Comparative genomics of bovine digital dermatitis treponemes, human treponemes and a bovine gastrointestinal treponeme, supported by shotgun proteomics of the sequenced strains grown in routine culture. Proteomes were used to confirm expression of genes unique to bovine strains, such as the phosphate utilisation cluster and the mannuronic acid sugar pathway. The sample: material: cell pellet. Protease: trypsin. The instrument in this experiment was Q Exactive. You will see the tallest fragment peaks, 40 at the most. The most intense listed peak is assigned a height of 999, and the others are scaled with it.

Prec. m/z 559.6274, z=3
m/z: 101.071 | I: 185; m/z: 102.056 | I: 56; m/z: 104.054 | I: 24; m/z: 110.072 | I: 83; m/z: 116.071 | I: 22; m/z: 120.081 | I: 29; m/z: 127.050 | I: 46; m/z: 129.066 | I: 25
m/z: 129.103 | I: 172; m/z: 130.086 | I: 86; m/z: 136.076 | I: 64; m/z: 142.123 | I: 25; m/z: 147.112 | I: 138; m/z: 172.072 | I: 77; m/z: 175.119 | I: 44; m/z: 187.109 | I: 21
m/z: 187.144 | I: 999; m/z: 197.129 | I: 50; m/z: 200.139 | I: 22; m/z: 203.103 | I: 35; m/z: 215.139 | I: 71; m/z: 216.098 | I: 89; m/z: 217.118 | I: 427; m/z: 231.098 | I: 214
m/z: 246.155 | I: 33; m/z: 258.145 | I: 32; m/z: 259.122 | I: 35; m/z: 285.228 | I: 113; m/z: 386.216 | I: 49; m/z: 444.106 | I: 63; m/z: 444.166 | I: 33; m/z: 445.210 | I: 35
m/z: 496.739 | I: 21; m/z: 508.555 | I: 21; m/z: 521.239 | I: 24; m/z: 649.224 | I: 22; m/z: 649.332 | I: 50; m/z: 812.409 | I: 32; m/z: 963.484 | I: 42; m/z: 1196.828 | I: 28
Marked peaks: 147.112: y1 | 521.239: y4 | 649.332: y5 | 963.484: y8 | 215.139: b2 | 129.103: y1-H2O | 130.086: y1-NH3 | 258.145: y2-H2O | 197.129: b2-H2O | 187.144: a2 | 172.072: GN internal | 187.109: SV internal | 216.098: NT internal | 101.071: immonium Q | 102.056: immonium E | 104.054: immonium M
First choice: TLGNTNLSVQKNMEK
Reliability: fairly confident
Mods: none
Theoretical neutral mass: 1675.8563 Da
Explained intensity: 58%
Bond coverage: 5 of 14
Observed mass: 1675.860 Da